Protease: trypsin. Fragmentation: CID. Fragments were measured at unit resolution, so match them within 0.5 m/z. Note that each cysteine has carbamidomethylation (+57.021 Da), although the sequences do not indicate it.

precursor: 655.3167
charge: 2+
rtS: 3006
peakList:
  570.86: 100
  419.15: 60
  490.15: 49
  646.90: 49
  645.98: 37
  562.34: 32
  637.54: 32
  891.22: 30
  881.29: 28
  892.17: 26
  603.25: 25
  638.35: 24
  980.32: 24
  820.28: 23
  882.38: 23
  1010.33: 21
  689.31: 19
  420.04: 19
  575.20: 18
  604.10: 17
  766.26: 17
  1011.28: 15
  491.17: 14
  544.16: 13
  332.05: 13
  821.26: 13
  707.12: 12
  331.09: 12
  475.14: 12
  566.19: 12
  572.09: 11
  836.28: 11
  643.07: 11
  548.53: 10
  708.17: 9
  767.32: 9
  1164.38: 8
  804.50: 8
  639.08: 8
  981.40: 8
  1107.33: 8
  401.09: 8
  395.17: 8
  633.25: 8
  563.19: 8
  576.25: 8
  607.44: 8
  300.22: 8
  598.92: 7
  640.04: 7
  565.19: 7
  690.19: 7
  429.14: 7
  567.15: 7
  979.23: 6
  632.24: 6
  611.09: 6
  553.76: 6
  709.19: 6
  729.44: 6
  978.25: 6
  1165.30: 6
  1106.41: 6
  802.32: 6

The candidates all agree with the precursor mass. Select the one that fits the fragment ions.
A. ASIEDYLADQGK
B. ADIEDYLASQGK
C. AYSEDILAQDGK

It is B, ADIEDYLASQGK. Tally of matched b and y ions: 5 for A, 16 for B and 2 for C.

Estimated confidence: 99%
Peak assignments:
y4: 419.15
y5: 490.15
prec-H2O(2+): 645.98
y10(2+): 562.34
b8: 891.22
y8: 881.29
y6: 603.25
b7: 820.28
y9: 1010.33
y4+i: 420.04
y7: 766.26
y9+i: 1011.28
y5+i: 491.17
b5: 544.16
y3: 332.05
b7+i: 821.26
b6: 707.12
y7+i: 767.32
a4 or y4-H2O: 401.09
b3: 300.22
b4: 429.14
b9: 978.25
b7-H2O: 802.32